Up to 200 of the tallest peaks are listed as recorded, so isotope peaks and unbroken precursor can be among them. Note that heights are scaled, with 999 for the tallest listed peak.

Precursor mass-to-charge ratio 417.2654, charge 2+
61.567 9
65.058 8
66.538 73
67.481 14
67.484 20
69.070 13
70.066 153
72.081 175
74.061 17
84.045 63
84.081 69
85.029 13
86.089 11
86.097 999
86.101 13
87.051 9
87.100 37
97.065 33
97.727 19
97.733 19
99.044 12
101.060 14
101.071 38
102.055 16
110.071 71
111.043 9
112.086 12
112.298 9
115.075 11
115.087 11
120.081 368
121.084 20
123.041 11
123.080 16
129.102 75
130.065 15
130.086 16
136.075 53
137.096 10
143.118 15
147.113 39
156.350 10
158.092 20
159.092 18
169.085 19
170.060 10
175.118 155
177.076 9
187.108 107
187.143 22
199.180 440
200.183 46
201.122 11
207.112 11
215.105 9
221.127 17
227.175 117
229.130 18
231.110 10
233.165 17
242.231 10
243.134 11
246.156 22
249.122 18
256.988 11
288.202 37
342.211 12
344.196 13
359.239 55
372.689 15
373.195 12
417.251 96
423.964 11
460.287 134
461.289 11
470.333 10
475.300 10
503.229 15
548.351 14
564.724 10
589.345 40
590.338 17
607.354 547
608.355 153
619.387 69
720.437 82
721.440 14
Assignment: LLFTLAR
Estimated probability: 0.99
Next best: none
Matched intensity: 66%
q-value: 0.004
Protein's organism: Mus musculus
Observed mass: 832.516 Da
Residues whose order the peaks leave open: none
Peak labels:
74.061,immonium T
86.097,immonium L/I
87.100,immonium L/I iso1
112.086,immonium R-NH3
120.081,immonium F
121.084,immonium F iso1
158.092,y1-NH3
175.118,y1
199.180,a2
200.183,a2 iso1
221.127,int FT-CO
227.175,b2
229.130,y2-NH3
231.110,int FT-H2O
246.156,y2
249.122,int FT
342.211,y3-NH3
359.239,y3
460.287,y4
461.289,y4 iso1
589.345,y5-H2O
607.354,y5
608.355,y5 iso1
720.437,y6
721.440,y6 iso1

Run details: This sample is of Mus musculus origin. For digestion, trypsin was used. Instrument = Q Exactive Plus; fragmentation = HCD.